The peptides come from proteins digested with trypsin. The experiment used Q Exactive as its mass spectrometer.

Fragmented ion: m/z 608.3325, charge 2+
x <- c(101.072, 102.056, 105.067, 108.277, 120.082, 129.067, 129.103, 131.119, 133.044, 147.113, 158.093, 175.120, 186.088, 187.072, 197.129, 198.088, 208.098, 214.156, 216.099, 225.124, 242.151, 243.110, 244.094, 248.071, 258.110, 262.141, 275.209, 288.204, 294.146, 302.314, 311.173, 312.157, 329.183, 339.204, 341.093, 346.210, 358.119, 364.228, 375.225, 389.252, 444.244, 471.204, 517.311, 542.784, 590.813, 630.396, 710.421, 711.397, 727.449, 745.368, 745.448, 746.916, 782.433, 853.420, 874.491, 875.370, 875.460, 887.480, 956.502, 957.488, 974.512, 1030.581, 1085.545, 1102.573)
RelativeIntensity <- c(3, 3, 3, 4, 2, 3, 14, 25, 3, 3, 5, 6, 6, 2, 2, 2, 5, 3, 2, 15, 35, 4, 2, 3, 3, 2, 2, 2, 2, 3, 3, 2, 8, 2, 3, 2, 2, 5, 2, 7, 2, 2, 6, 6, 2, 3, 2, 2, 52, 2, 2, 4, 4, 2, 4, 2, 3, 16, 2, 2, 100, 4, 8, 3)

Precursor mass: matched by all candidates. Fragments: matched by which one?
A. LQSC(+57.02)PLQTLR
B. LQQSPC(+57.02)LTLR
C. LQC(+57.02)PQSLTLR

A = LQSC(+57.02)PLQTLR. Matched b and y ions per candidate: 13 for A, 6 for B and 6 for C.

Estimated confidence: 99%
Matched peaks:
m/z 101.072: imm Q
m/z 133.044: imm C(cam)
m/z 158.093: y1-NH3
m/z 175.120: y1
m/z 198.088: internal QS-H2O
m/z 214.156: a2
m/z 216.099: internal QS
m/z 225.124: b2-NH3
m/z 242.151: b2
m/z 248.071: internal SC(+57.02)
m/z 288.204: y2
m/z 311.173: b3-H2O
m/z 312.157: b3-NH3
m/z 329.183: b3
m/z 339.204: internal PLQ
m/z 364.228: y6²⁺
m/z 389.252: y3
m/z 444.244: y7²⁺
m/z 471.204: b4-H2O
m/z 517.311: y4
m/z 542.784: y9-H2O²⁺
m/z 630.396: y5
m/z 710.421: y6-NH3
m/z 727.449: y6
m/z 887.480: y7
m/z 956.502: y8-H2O
m/z 957.488: y8-NH3
m/z 974.512: y8
m/z 1085.545: y9-NH3
m/z 1102.573: y9